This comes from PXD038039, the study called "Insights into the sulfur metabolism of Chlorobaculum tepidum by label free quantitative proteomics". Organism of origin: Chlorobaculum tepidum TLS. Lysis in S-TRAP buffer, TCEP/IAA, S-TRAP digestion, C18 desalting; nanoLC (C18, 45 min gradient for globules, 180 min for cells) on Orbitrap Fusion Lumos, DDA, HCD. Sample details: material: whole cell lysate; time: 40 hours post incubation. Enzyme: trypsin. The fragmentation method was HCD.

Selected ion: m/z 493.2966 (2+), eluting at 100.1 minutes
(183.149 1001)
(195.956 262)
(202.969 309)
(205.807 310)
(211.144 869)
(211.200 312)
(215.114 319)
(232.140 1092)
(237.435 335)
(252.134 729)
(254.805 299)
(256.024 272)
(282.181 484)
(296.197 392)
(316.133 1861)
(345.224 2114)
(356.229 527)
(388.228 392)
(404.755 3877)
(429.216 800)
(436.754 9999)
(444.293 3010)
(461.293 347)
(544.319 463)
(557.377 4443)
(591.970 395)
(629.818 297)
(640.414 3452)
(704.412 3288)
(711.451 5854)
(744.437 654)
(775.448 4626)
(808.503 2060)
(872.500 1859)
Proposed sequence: IPAM(+15.99)LVIGR 99%
PTMs: oxidation on M4; Intensity explained: 91%; Bonds covered: 7 of 8; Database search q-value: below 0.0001; Measured neutral mass: 984.579 Da; Residues the ladder does not order: G8-R9
What each peak is:
a2: 183.149
b2: 211.144
y2-NH3: 215.114
y2: 232.140
b3: 282.181
internal PAM(+15.99): 316.133
y3: 345.224
y7-CH4SO 2+: 356.229
y7 2+: 388.228
y8-CH4SO 2+: 404.755
b4: 429.216
y8 2+: 436.754
y4: 444.293
y5: 557.377
y6-CH4SO: 640.414
y6: 704.412
y7-CH4SO: 711.451
y7: 775.448
y8-CH4SO: 808.503
y8: 872.500